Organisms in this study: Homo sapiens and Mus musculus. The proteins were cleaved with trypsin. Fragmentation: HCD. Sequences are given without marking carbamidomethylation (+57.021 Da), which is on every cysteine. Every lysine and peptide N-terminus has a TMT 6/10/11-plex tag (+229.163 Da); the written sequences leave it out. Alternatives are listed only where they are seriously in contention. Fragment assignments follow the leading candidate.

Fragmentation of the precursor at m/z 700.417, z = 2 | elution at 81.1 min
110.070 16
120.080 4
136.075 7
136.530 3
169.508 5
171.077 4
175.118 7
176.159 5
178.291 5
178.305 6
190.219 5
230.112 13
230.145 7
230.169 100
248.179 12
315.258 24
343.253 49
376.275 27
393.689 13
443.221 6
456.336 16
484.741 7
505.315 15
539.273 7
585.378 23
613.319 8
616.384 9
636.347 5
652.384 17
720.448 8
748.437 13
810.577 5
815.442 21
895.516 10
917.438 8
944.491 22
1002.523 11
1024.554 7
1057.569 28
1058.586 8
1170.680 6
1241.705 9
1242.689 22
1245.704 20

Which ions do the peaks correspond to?
376.275: y1 +K; 505.315: y2 +E; 652.384: y3 +F; 815.442: y4 +Y; 944.491: y5 +E; 1057.569: y6 +I; 343.253: b1 +I; 456.336: b2 +I; 585.378: b3 +E; 748.437: b4 +Y; 895.516: b5 +F; 1024.554: b6 +E; 315.258: a1; 720.448: a4; 120.080: imm. F; 136.075: imm. Y; 230.169: tag ion

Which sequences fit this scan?
IIEYFEK
Confidence: 99%

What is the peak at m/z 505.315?
Ion: y2. m/z: 505.315. Corresponds to the last 2 residues (EK), charge 1+.

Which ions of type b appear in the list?
b1, b2, b3, b4, b5 and b6.